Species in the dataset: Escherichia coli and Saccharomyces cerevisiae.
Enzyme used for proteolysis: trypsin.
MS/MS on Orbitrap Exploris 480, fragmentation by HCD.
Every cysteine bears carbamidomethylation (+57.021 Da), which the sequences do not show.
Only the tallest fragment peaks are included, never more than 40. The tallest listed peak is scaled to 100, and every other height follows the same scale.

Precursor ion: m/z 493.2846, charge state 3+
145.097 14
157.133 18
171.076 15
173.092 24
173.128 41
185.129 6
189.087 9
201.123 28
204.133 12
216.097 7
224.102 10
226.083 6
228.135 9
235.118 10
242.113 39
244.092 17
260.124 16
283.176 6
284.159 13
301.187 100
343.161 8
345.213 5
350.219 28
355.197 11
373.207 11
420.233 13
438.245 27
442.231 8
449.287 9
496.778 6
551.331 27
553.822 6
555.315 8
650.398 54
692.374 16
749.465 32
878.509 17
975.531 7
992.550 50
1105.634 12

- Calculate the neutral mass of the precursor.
  Mass (neutral) 1476.832 Da, computed as (m/z − 1.00728) × 3.

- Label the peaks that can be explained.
  y2 +GK: 204.13
y3 +P: 301.19
y4 +H: 438.25
y5 +L: 551.33
y6 +V: 650.40
y7 +V: 749.47
y8 +E: 878.51
y9 +N: 992.55
y9++: 496.78
y10 +I: 1105.63
b2 +IS: 201.12
b4 +TA: 373.21
y3-H2O: 283.18
y4-H2O: 420.23
y9-NH3: 975.53
b3-H2O: 284.16
b4-H2O: 355.20
a2: 173.13
a4: 345.21
internal TA-CO: 145.10
internal AI-CO: 157.13
internal ST-H2O: 171.08
internal TA: 173.09
internal AI: 185.13
internal ST: 189.09
internal NE-CO: 216.10
internal NE-H2O: 226.08
internal IN: 228.14
internal HP: 235.12
internal STA-H2O: 242.11
internal NE: 244.09
internal STA: 260.12
internal NEV: 343.16
internal VLH: 350.22
internal NEVV: 442.23
internal VVLH: 449.29

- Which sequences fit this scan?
  ISTAINEVVLHPGK
Reliability: 99%

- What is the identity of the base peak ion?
  m/z: 301.187 | Ion: y3 | Description: the last 3 residues (PGK), charge 1+